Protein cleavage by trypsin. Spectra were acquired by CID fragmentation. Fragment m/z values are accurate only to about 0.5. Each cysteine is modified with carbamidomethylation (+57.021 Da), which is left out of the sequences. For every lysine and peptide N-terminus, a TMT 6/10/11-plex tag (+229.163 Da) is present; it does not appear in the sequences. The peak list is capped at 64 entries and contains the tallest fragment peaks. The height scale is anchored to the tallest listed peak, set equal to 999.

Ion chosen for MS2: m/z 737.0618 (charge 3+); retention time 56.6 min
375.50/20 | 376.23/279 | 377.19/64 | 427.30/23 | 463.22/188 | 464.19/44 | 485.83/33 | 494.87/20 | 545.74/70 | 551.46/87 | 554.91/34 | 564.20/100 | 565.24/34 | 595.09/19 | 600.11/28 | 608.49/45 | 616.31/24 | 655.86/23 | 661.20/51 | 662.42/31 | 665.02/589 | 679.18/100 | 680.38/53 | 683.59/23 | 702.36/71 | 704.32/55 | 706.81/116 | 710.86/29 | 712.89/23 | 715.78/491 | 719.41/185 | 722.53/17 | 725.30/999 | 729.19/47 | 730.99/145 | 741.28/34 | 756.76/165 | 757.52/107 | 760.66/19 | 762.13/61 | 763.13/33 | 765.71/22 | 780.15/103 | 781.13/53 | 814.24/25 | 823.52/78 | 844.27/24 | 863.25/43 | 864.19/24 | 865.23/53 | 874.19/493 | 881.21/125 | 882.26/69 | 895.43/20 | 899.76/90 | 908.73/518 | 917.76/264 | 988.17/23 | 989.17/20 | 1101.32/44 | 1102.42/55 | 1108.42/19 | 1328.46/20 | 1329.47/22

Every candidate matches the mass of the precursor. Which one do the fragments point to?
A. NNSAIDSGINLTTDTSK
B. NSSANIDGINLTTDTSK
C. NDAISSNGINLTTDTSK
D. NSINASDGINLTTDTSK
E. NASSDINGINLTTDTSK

Option A, NNSAIDSGINLTTDTSK. Number of matched b and y ions: 17 for A, 11 for B, 11 for C, 13 for D and 12 for E.

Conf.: confident, 99%
Peaks accounted for: y1+ = 376.23; y1+ 13C = 377.19; y2+ = 463.22; y2+ 13C = 464.19; b9++ = 551.46; y8++ = 554.91; y3+ = 564.20; y3+ 13C = 565.24; b4+ = 616.31; y4-H2O+ = 661.20; b11++ = 665.02; y4+ = 679.18; b12-H2O++ or b12-NH3++ = 706.81; b12++ = 715.78; b5+ = 729.19; prec-H2O+++ = 730.99; b13-H2O++ = 756.76; b13++ = 765.71; y5+ = 780.15; y5+ 13C = 781.13; b6+ = 844.27; y6-H2O+ = 863.25; y6-H2O+ 13C = 864.19; b15++ = 874.19; y6+ = 881.21; y6+ 13C = 882.26; b16-H2O++ = 908.73; b16++ = 917.76; b9+ = 1101.32; y8+ = 1108.42; b11+ = 1328.46